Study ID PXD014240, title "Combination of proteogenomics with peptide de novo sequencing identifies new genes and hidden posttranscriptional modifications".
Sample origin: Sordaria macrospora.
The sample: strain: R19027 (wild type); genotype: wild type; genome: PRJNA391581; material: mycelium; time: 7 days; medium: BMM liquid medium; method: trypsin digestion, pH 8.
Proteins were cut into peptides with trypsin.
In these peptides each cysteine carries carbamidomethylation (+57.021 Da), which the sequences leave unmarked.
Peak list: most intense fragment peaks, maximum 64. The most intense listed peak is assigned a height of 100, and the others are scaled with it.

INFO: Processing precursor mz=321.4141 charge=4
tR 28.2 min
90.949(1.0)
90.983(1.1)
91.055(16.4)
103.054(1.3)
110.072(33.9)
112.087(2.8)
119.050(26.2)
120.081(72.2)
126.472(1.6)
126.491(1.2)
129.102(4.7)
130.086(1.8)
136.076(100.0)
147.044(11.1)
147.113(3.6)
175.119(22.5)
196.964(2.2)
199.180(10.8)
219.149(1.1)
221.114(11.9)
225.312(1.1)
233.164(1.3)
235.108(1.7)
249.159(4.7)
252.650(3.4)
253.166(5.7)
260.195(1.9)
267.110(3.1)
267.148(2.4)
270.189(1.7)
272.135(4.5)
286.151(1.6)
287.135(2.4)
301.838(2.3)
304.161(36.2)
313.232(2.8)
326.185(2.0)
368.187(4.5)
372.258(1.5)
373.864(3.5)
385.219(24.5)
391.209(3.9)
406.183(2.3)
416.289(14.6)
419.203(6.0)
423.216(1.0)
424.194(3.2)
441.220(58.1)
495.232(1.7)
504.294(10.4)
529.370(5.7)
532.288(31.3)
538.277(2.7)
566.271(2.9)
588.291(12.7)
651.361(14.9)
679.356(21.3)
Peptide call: YIRDFFHER [99%]
Molecular formula: C60H83N17O15; Theoretical neutral mass: 1281.6255 Da; Error: +1.4 ppm; Explained intensity: 69%; From protein: lysine--tRNA ligase (SMACR_01083, A0A8S8ZWU0); Location: 271-279; Taxon: Sordaria macrospora; Residues whose order the peaks leave open: I2-F5
Fragment assignments:
immonium H 110.07
immonium R-NH3 112.09
immonium F 120.08
immonium Y 136.08
y1 175.12
y3^2+ 221.11
a2 249.16
int HE 267.11
int RD 272.14
y2-H2O 286.15
y2-NH3 287.14
y2 304.16
y8^3+ 373.86
int IRD 385.22
int RDF 419.20
y3-NH3 424.19
y3 441.22
y7-NH3^2+ 495.23
int IRDF 532.29
int RDFF 566.27
y4 588.29